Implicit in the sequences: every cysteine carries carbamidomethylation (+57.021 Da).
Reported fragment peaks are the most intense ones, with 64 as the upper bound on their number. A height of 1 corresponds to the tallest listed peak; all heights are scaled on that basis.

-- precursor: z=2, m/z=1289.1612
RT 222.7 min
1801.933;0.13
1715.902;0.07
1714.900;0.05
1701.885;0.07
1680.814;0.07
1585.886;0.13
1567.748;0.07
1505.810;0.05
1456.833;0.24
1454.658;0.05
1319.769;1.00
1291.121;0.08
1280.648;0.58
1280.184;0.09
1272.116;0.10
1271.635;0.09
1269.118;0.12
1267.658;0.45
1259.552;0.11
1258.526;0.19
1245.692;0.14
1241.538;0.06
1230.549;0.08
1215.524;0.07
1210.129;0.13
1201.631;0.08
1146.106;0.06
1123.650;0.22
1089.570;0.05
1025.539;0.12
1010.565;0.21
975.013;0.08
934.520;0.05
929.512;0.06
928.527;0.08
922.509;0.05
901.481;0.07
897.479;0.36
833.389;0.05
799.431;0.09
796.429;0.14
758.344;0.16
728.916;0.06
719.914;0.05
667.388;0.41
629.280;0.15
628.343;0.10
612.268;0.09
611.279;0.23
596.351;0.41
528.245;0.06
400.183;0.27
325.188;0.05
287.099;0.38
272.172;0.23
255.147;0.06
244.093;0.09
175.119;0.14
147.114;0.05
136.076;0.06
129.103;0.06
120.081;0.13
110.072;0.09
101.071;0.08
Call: [Carbamyl]-DQLQTFSEEHPVLLTEAPLNPR (99%)
Modifications: carbamylation on the N-terminus
Theoretical neutral mass: 2576.2871 Da
Bond coverage: 18 of 21
Organism: Homo sapiens
Identified fragments:
imm Q: 101.071
imm H: 110.072
imm F: 120.081
y1: 175.119
y2-17: 255.147
y2: 272.172
b2: 287.099
internal PLN: 325.188
b3: 400.183
b4: 528.245
y5: 596.351
b5-18: 611.279
b5-17: 612.268
b5: 629.280
y6: 667.388
y13-18^2+: 719.914
y13^2+: 728.916
b6-18: 758.344
y7: 796.429
y8: 897.479
y16^2+: 901.481
y17^2+: 975.013
y9: 1010.565
y18^2+: 1025.539
y19^2+: 1089.570
y10: 1123.650
y20^2+: 1146.106
y21-17^2+: 1201.631
y21^2+: 1210.129
b10: 1258.526
precursor-17^2+: 1280.648
y12: 1319.769
b12: 1454.658
y13: 1456.833
b13: 1567.748
y14: 1585.886
b14: 1680.814
y15: 1714.900
y15 13C: 1715.902
y16: 1801.933

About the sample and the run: The specimen is from Homo sapiens. Conditions of this sample: material: cell line; strain: KURAMOCHI. Proteins were subjected to digestion with trypsin. The spectra were recorded with HCD fragmentation.